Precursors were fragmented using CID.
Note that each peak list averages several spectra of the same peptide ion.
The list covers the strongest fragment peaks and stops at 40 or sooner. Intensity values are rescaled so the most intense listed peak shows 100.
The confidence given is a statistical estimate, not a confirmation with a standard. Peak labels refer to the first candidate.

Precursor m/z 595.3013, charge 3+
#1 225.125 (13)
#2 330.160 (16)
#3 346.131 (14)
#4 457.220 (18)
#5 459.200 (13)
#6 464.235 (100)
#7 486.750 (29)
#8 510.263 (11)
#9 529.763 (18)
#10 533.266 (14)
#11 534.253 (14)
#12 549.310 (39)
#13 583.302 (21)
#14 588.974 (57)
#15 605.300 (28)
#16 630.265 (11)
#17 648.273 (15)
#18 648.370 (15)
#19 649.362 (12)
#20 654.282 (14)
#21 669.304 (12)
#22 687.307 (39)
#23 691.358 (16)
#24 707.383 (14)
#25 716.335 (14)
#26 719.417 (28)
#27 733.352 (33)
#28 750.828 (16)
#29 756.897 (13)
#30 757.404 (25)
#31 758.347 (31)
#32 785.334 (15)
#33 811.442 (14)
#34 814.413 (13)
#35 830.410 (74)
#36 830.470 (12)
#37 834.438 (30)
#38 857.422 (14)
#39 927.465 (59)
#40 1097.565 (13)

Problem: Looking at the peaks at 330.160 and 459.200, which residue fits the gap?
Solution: The step is 129.040; glutamate (E) has residue mass 129.043 and matches it.

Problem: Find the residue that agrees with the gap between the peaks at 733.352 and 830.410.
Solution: The spacing comes out at 97.058. That corresponds to proline (P), residue mass 97.053.

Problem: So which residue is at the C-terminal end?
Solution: Arginine (R)

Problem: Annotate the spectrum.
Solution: [(534.253, "y4"), (605.300, "y5"), (733.352, "y6"), (830.410, "y7"), (927.465, "y8"), (464.235, "y8^2"), (1097.565, "y10"), (330.160, "b3"), (459.200, "b4"), (687.307, "b6"), (857.422, "b8"), (716.335, "y6-NH3"), (669.304, "b6-H2O"), (457.220, "internal-EVEV"), (654.282, "internal-PPQAME")]

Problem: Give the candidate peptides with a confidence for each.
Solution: {"SIEEVEVAPPQAMEVR": 0.99}

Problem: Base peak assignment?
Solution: The peak at m/z 464.235 is y8^2: the last 8 residues (PPQAMEVR), charge 2+.

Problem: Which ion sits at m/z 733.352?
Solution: m/z 733.352 is identified as y6, representing the last 6 residues (QAMEVR), charge 1+.

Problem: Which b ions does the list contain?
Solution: b3, b4, b6 and b8.